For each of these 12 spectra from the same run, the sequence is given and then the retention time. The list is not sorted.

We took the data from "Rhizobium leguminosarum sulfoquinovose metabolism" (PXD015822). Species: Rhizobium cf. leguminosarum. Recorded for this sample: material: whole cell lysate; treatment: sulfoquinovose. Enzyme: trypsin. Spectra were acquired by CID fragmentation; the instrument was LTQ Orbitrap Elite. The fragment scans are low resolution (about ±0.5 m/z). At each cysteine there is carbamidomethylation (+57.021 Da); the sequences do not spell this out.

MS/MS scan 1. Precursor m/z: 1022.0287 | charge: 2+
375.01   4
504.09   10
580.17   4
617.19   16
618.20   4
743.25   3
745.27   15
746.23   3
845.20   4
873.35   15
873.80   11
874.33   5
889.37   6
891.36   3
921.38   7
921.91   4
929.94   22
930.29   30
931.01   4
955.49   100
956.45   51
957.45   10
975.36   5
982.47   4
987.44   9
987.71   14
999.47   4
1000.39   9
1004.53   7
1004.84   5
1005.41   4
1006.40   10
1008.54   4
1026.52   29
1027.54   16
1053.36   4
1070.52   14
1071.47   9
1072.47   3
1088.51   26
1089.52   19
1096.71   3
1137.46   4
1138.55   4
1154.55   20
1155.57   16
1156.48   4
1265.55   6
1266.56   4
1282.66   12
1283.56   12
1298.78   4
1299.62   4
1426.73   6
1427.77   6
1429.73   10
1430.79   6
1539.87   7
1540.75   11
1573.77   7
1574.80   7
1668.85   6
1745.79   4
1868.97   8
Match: IAIGDGSFQQAPLQIEAER
P(correct): 0.99
Other candidates: none
Ions assigned:
| m/z | ion |
|---|---|
| 504.09 | y4 |
| 617.19 | y5 |
| 745.27 | y6 |
| 955.49 | y8 |
| 1026.52 | y9 |
| 1154.55 | y10 |
| 1282.66 | y11 |
| 1429.73 | y12 |
| 1573.77 | y14 |
| 1745.79 | y16 |
| 873.35 | y16^2+ |
| 930.29 | y17^2+ |
| 889.37 | b9 |
| 1088.51 | b11 |
| 1298.78 | b13 |
| 1426.73 | b14 |
| 1539.87 | b15 |
| 1668.85 | b16 |
| 1868.97 | b18 |
| 1008.54 | y9-H2O |
| 1137.46 | y10-NH3 |
| 1265.55 | y11-NH3 |
| 743.25 | b8-H2O |
| 999.47 | b10-H2O |
| 1000.39 | b10-NH3 |
| 1070.52 | b11-H2O |
| 618.20 | y5 isotope |
| 746.23 | y6 isotope |
| 956.45 | y8 isotope |
| 1027.54 | y9 isotope |
| 1089.52 | b11 isotope |
| 1138.55 | y10-NH3 isotope |
| 1155.57 | y10 isotope |
| 1266.56 | y11-NH3 isotope |
| 1427.77 | b14 isotope |
| 1430.79 | y12 isotope |
| 1574.80 | y14 isotope |
tR = 77.2 min

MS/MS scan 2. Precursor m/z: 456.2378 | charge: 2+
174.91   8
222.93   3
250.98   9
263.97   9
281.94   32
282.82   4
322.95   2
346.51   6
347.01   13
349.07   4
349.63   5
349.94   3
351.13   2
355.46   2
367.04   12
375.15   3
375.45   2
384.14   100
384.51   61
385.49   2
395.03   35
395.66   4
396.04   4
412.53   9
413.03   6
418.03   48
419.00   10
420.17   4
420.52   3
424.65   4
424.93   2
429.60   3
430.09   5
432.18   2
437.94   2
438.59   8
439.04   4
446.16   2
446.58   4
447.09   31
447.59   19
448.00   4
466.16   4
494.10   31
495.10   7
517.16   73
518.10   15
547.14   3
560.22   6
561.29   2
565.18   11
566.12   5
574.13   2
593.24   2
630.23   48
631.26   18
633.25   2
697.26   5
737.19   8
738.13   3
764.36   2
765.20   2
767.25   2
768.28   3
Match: SGHLVAGDR
P(correct): 0.99
Other candidates: none
Ions assigned:
| m/z | ion |
|---|---|
| 174.91 | y1 |
| 347.01 | y3 |
| 418.03 | y4 |
| 517.16 | y5 |
| 630.23 | y6 |
| 767.25 | y7 |
| 384.14 | y7^2+ |
| 412.53 | y8^2+ |
| 281.94 | b3 |
| 395.03 | b4 |
| 494.10 | b5 |
| 565.18 | b6 |
| 737.19 | b8 |
| 263.97 | b3-H2O |
| 547.14 | b6-H2O |
| 367.04 | a4 |
| 466.16 | a5 |
| 447.09 | precursor-H2O^2+ |
| 419.00 | y4 isotope |
| 495.10 | b5 isotope |
| 518.10 | y5 isotope |
| 566.12 | b6 isotope |
| 631.26 | y6 isotope |
| 738.13 | b8 isotope |
tR = 17.1 min

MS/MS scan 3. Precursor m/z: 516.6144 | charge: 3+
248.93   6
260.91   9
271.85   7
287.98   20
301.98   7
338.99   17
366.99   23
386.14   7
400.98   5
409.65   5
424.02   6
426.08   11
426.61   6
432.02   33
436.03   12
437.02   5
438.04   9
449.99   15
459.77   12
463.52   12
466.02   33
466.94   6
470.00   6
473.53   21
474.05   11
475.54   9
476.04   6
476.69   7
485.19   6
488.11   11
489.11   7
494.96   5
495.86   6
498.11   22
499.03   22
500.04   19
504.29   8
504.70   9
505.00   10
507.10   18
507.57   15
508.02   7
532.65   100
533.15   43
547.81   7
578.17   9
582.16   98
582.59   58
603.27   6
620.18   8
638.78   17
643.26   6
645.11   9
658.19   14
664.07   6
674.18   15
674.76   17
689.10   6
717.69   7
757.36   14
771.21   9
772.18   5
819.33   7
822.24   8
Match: EAALVNKPFAAFNR
P(correct): 0.99
Other candidates: none
Ions assigned:
| m/z | ion |
|---|---|
| 436.03 | y3 |
| 507.10 | y4 |
| 578.17 | y5 |
| 822.24 | y7 |
| 475.54 | y8^2+ |
| 532.65 | y9^2+ |
| 582.16 | y10^2+ |
| 638.78 | y11^2+ |
| 674.76 | y12^2+ |
| 449.99 | y12^3+ |
| 366.99 | b4-H2O |
| 466.02 | b5-H2O |
| 437.02 | y3 isotope |
| 466.94 | b5-H2O isotope |
tR = 51.4 min

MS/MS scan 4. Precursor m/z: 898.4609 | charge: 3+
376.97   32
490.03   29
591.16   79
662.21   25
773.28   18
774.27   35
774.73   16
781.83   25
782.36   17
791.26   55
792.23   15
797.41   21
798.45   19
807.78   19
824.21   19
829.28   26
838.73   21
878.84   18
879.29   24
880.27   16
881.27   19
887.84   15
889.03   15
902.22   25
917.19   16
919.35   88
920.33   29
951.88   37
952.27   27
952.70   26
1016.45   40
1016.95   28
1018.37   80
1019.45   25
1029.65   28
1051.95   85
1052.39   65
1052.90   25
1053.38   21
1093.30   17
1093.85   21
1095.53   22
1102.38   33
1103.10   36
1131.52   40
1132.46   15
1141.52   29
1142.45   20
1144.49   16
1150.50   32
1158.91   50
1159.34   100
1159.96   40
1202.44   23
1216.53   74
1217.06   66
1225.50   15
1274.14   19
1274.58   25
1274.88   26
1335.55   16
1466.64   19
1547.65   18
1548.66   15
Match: VKPNAPSYTSVFAEALVQEATLDDK
P(correct): 0.99
Other candidates: none
Ions assigned:
| m/z | ion |
|---|---|
| 376.97 | y3 |
| 490.03 | y4 |
| 591.16 | y5 |
| 662.21 | y6 |
| 791.26 | y7 |
| 919.35 | y8 |
| 1018.37 | y9 |
| 1131.52 | y10 |
| 1202.44 | y11 |
| 1144.49 | b11 |
| 781.83 | b15^2+ |
| 838.73 | b16^2+ |
| 887.84 | b17^2+ |
| 951.88 | b18^2+ |
| 1016.45 | b19^2+ |
| 1051.95 | b20^2+ |
| 1102.38 | b21^2+ |
| 1159.34 | b22^2+ |
| 1216.53 | b23^2+ |
| 1274.14 | b24^2+ |
| 774.27 | y7-NH3 |
| 878.84 | b17-H2O^2+ |
| 829.28 | b16-H2O^2+ or a8 |
| 792.23 | y7 isotope |
| 920.33 | y8 isotope |
| 1019.45 | y9 isotope |
| 1132.46 | y10 isotope |
tR = 94.0 min

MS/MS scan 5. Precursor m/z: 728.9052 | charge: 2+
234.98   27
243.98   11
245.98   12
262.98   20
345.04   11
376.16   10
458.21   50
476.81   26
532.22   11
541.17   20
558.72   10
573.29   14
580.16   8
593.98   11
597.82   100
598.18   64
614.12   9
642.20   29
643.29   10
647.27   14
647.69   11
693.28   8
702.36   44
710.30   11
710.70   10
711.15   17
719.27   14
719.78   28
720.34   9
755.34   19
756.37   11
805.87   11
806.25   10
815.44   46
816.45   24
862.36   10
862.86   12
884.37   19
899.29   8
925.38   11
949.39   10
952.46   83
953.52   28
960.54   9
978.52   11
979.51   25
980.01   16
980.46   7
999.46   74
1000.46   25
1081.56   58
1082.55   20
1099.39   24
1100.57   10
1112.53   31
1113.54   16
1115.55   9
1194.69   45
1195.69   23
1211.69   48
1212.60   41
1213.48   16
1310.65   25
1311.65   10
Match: YVLEHLEDLVVK
P(correct): 0.99
Other candidates: none
Ions assigned:
| m/z | ion |
|---|---|
| 458.21 | y4 |
| 573.29 | y5 |
| 702.36 | y6 |
| 815.44 | y7 |
| 952.46 | y8 |
| 476.81 | y8^2+ |
| 1081.56 | y9 |
| 1194.69 | y10 |
| 597.82 | y10^2+ |
| 262.98 | b2 |
| 376.16 | b3 |
| 642.20 | b5 |
| 755.34 | b6 |
| 884.37 | b7 |
| 999.46 | b8 |
| 1112.53 | b9 |
| 1211.69 | b10 |
| 1310.65 | b11 |
| 719.78 | precursor-H2O^2+ |
| 643.29 | b5 isotope |
| 756.37 | b6 isotope |
| 816.45 | y7 isotope |
| 953.52 | y8 isotope |
| 1000.46 | b8 isotope |
| 1082.55 | y9 isotope |
| 1113.54 | b9 isotope |
| 1195.69 | y10 isotope |
| 1212.60 | b10 isotope |
| 1311.65 | b11 isotope |
tR = 77.9 min

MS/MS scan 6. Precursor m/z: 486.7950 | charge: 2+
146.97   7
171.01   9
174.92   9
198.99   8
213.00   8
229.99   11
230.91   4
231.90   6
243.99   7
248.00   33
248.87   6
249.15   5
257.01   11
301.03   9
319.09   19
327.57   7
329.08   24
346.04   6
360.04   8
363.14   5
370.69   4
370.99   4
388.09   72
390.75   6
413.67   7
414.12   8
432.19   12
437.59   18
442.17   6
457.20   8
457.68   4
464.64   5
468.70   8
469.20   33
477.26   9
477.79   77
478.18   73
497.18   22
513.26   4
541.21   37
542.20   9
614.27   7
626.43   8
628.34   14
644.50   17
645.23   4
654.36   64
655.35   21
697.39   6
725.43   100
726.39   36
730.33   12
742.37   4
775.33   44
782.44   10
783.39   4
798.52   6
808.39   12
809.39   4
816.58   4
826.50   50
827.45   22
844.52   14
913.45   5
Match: RGDIVLATK
P(correct): 0.99
Other candidates: none
Ions assigned:
| m/z | ion |
|---|---|
| 146.97 | y1 |
| 248.00 | y2 |
| 319.09 | y3 |
| 432.19 | y4 |
| 644.50 | y6 |
| 329.08 | b3 |
| 442.17 | b4 |
| 541.21 | b5 |
| 654.36 | b6 |
| 725.43 | b7 |
| 826.50 | b8 |
| 229.99 | y2-H2O |
| 742.37 | y7-NH3 |
| 808.39 | b8-H2O |
| 697.39 | a7 |
| 301.03 | a3 or y3-H2O |
| 477.79 | precursor-H2O^2+ |
| 542.20 | b5 isotope |
| 655.35 | b6 isotope |
| 726.39 | b7 isotope |
| 827.45 | b8 isotope |
tR = 23.6 min

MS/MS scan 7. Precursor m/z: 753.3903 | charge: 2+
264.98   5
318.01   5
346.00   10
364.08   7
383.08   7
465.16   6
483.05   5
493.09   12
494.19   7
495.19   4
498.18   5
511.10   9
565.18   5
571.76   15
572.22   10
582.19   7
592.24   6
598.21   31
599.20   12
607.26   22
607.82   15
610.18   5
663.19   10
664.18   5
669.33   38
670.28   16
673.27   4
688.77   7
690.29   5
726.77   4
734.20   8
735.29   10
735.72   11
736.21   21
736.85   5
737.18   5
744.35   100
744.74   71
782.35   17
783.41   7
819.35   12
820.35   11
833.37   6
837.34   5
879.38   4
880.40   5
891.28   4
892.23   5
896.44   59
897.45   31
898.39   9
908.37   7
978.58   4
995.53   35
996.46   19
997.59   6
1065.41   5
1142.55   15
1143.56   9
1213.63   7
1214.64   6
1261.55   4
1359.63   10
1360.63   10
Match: EYAFVNLASQHVK
P(correct): 0.99
Other candidates: none
Ions assigned:
| m/z | ion |
|---|---|
| 598.21 | y5 |
| 669.33 | y6 |
| 782.35 | y7 |
| 896.44 | y8 |
| 995.53 | y9 |
| 1142.55 | y10 |
| 571.76 | y10^2+ |
| 1213.63 | y11 |
| 607.26 | y11^2+ |
| 688.77 | y12^2+ |
| 364.08 | b3 |
| 610.18 | b5 |
| 837.34 | b7 |
| 908.37 | b8 |
| 1359.63 | b12 |
| 879.38 | y8-NH3 |
| 346.00 | b3-H2O |
| 493.09 | b4-H2O |
| 592.24 | b5-H2O |
| 819.35 | b7-H2O |
| 264.98 | a2 |
| 582.19 | a5 |
| 880.40 | a8 |
| 511.10 | b4 or y4 |
| 744.35 | precursor-H2O^2+ |
| 599.20 | y5 isotope |
| 670.28 | y6 isotope |
| 783.41 | y7 isotope |
| 897.45 | y8 isotope |
| 996.46 | y9 isotope |
| 1143.56 | y10 isotope |
| 1214.64 | y11 isotope |
| 1360.63 | b12 isotope |
tR = 51.0 min

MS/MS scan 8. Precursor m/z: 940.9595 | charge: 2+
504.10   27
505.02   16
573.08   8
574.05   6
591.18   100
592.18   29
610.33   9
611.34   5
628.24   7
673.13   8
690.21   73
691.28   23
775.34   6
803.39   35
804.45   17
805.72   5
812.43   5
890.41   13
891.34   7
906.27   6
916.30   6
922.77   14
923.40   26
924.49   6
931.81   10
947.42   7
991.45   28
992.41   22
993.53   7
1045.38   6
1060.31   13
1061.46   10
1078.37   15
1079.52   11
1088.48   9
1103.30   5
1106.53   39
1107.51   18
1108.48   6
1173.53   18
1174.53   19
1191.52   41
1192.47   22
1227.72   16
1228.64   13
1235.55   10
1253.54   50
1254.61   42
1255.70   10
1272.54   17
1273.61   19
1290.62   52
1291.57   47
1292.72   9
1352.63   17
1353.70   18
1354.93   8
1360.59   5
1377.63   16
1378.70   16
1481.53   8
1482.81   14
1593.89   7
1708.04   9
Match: ATVQEVFDGMIVSSQNR
P(correct): 0.99
Other candidates: none
Ions assigned:
| m/z | ion |
|---|---|
| 504.10 | y4 |
| 591.18 | y5 |
| 690.21 | y6 |
| 803.39 | y7 |
| 991.45 | y9 |
| 1106.53 | y10 |
| 1253.54 | y11 |
| 1352.63 | y12 |
| 1481.53 | y13 |
| 628.24 | b6 |
| 775.34 | b7 |
| 890.41 | b8 |
| 947.42 | b9 |
| 1078.37 | b10 |
| 1191.52 | b11 |
| 1290.62 | b12 |
| 1377.63 | b13 |
| 916.30 | y8-H2O |
| 1088.48 | y10-H2O |
| 1235.55 | y11-H2O |
| 610.33 | b6-H2O |
| 1173.53 | b11-H2O |
| 1174.53 | b11-NH3 |
| 1272.54 | b12-H2O |
| 1273.61 | b12-NH3 |
| 1360.59 | b13-NH3 |
| 931.81 | precursor-H2O^2+ |
| 592.18 | y5 isotope |
| 691.28 | y6 isotope |
| 804.45 | y7 isotope |
| 891.34 | b8 isotope |
| 992.41 | y9 isotope |
| 1079.52 | b10 isotope |
| 1107.51 | y10 isotope |
| 1192.47 | b11 isotope |
| 1254.61 | y11 isotope |
| 1291.57 | b12 isotope |
| 1378.70 | b13 isotope |
tR = 83.3 min

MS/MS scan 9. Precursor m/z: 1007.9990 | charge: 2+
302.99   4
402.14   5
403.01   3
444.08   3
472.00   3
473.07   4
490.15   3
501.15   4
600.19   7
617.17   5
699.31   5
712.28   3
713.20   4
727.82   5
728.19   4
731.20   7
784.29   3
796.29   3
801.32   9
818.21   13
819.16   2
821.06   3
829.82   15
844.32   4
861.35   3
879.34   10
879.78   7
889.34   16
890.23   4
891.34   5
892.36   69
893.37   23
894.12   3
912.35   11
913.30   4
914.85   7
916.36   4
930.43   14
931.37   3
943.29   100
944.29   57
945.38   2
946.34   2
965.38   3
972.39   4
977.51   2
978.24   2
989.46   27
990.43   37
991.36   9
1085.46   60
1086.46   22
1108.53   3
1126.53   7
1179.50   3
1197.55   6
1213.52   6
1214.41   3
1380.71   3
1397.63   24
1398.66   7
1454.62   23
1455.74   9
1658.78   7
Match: VSAVGFGPSQPVASNANEAGR
P(correct): 0.99
Other candidates: none
Ions assigned:
| m/z | ion |
|---|---|
| 302.99 | y3 |
| 617.17 | y6 |
| 731.20 | y7 |
| 818.21 | y8 |
| 889.34 | y9 |
| 1085.46 | y11 |
| 1213.52 | y12 |
| 1397.63 | y14 |
| 699.31 | y14^2+ |
| 1454.62 | y15 |
| 727.82 | y15^2+ |
| 1658.78 | y17 |
| 829.82 | y17^2+ |
| 879.34 | y18^2+ |
| 914.85 | y19^2+ |
| 930.43 | b10 |
| 1126.53 | b12 |
| 1197.55 | b13 |
| 1398.66 | b15 |
| 713.20 | y7-H2O |
| 784.29 | b9-H2O |
| 912.35 | b10-H2O |
| 1108.53 | b12-H2O |
| 1179.50 | b13-H2O |
| 801.32 | y8-NH3 or y16^2+ |
| 819.16 | y8 isotope |
| 890.23 | y9 isotope |
| 931.37 | b10 isotope |
| 1086.46 | y11 isotope |
| 1214.41 | y12 isotope |
| 1455.74 | y15 isotope |
tR = 46.0 min

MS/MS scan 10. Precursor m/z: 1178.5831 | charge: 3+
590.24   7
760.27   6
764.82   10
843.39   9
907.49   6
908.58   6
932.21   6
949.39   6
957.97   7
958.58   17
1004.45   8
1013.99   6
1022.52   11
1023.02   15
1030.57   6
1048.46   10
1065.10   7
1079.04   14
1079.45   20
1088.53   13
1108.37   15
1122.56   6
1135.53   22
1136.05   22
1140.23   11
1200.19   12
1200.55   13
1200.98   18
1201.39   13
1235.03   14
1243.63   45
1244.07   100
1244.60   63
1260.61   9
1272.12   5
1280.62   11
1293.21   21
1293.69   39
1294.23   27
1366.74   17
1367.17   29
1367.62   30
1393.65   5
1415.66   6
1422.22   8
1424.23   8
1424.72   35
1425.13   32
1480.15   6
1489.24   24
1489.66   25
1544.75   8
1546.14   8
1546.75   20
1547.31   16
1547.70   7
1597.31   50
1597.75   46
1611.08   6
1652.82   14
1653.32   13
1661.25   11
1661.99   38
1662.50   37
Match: VIETDEDFVSELLETEGVAVVHGSAFGLGPNFR
P(correct): 0.99
Other candidates: none
Ions assigned:
| m/z | ion |
|---|---|
| 590.24 | y5 |
| 760.27 | y7 |
| 1122.56 | y11 |
| 764.82 | y15^2+ |
| 843.39 | y17^2+ |
| 957.97 | y19^2+ |
| 1022.52 | y20^2+ |
| 1079.04 | y21^2+ |
| 1136.05 | y22^2+ |
| 1200.55 | y23^2+ |
| 1244.07 | y24^2+ |
| 1293.21 | y25^2+ |
| 1367.17 | y26^2+ |
| 1424.23 | y27^2+ |
| 1546.75 | y29^2+ |
| 1065.10 | y30^3+ |
| 1661.25 | y31^2+ |
| 949.39 | b8 |
| 1048.46 | b9 |
| 1135.53 | b10 |
| 1088.53 | b20^2+ |
| 1597.75 | b31-H2O^2+ |
tR = 116.8 min

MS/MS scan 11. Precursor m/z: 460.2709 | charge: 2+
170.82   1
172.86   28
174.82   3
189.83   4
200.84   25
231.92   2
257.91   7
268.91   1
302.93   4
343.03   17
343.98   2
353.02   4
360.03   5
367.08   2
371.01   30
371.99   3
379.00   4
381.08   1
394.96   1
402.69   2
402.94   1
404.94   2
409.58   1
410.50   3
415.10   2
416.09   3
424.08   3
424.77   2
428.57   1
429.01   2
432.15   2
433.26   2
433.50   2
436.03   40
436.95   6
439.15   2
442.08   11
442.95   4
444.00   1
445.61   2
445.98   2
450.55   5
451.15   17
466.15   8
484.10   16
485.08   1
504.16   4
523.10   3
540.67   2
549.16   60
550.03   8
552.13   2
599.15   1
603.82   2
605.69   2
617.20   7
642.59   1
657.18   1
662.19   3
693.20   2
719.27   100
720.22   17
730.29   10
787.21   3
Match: TVGIIGFGR
P(correct): 0.99
Other candidates: none
Ions assigned:
| m/z | ion |
|---|---|
| 174.82 | y1 |
| 379.00 | y3 |
| 436.03 | y4 |
| 549.16 | y5 |
| 662.19 | y6 |
| 719.27 | y7 |
| 360.03 | y7^2+ |
| 200.84 | b2 |
| 257.91 | b3 |
| 371.01 | b4 |
| 484.10 | b5 |
| 353.02 | b4-H2O |
| 466.15 | b5-H2O |
| 523.10 | b6-H2O |
| 172.86 | a2 |
| 343.03 | a4 |
| 451.15 | precursor-H2O^2+ |
| 371.99 | b4 isotope |
| 436.95 | y4 isotope |
| 485.08 | b5 isotope |
| 550.03 | y5 isotope |
| 720.22 | y7 isotope |
tR = 57.3 min

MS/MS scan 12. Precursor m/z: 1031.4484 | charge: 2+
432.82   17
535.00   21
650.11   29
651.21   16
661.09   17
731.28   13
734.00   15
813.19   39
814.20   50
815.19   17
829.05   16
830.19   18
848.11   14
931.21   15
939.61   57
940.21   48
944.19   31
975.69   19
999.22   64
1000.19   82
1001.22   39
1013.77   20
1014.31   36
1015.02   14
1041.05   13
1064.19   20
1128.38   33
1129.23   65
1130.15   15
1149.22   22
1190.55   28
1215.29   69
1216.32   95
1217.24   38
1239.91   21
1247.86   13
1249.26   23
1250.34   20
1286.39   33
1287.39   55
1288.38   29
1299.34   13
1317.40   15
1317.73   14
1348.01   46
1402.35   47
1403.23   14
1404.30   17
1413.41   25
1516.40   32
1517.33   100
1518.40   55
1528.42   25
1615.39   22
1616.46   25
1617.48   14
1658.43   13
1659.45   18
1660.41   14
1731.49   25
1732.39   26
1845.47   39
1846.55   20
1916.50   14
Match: IAFDVDDASEWYDMWAK
P(correct): 0.99
Other candidates: none
Ions assigned:
| m/z | ion |
|---|---|
| 535.00 | y4 |
| 650.11 | y5 |
| 813.19 | y6 |
| 999.22 | y7 |
| 1128.38 | y8 |
| 1215.29 | y9 |
| 1286.39 | y10 |
| 1516.40 | y12 |
| 1615.39 | y13 |
| 939.61 | y15^2+ |
| 661.09 | b6 |
| 1249.26 | b11 |
| 1658.43 | b14 |
| 651.21 | y5 isotope |
| 1250.34 | b11 isotope |
| 1616.46 | y13 isotope |
tR = 110.6 min